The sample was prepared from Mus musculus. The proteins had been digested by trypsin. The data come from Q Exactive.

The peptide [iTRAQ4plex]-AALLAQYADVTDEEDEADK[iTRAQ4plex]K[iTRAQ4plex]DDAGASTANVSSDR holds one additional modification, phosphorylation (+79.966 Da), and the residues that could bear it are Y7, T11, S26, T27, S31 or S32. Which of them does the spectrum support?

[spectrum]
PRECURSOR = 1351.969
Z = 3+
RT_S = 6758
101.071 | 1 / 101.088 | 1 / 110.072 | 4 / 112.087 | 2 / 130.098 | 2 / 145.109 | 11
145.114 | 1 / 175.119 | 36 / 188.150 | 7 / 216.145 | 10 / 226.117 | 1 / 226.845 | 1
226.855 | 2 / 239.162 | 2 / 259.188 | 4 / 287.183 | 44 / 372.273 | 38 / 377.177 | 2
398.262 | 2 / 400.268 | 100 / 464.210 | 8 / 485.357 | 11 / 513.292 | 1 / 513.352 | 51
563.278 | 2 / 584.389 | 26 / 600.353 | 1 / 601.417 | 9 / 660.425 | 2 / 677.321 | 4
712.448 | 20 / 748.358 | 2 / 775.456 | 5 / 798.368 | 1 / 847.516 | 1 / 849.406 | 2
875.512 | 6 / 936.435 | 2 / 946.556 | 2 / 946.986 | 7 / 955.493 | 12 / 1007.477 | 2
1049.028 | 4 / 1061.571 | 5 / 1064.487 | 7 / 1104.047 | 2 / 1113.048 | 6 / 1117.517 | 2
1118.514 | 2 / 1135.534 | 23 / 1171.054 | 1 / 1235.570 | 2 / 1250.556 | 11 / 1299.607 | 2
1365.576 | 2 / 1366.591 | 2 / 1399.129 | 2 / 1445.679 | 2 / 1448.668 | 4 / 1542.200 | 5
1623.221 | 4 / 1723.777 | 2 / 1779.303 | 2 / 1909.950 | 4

The observation of b7 at 875.512, b8 at 946.556 and b9 at 1061.571 is consistent with T11 and inconsistent with Y7. For y16^2 at 955.493, y12 at 1135.534 and y13 at 1250.556, T11 gives a match and placement on S26 gives none. Putting the modification on T11 matches y16^2 at 955.493, y12 at 1135.534 and y13 at 1250.556; putting it on T27 does not. The peptide is [iTRAQ4plex]-AALLAQYADVT[Phospho]DEEDEADK[iTRAQ4plex]K[iTRAQ4plex]DDAGASTANVSSDR, with the modification on T11.

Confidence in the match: 0.99
Assigned peaks: 175.12 y1; 377.18 y3; 464.21 y4; 563.28 y5; 677.32 y6; 748.36 y7; 849.41 y8; 936.44 y9; 1007.48 y10; 1064.49 y11; 1135.53 y12; 1250.56 y13; 1365.58 y14; 955.49 y16^2; 1113.05 y19^2; 1299.61 y22^2; 216.15 b1; 287.18 b2; 400.27 b3; 513.35 b4; 584.39 b5; 712.45 b6; 875.51 b7; 946.56 b8; 1061.57 b9; 1117.52 y12-H2O; 1118.51 y12-NH3; 946.99 y16-NH3^2; 1104.05 y19-H2O^2; 188.15 a1; 259.19 a2; 372.27 a3; 485.36 a4; 847.52 a7; 660.43 internal-DK[iTRAQ4plex]K[iTRAQ4plex]; 775.46 internal-DK[iTRAQ4plex]K[iTRAQ4plex]D; 101.07 immonium Q; 112.09 immonium R-NH3; 145.11 tag ion; 1366.59 y14 M+1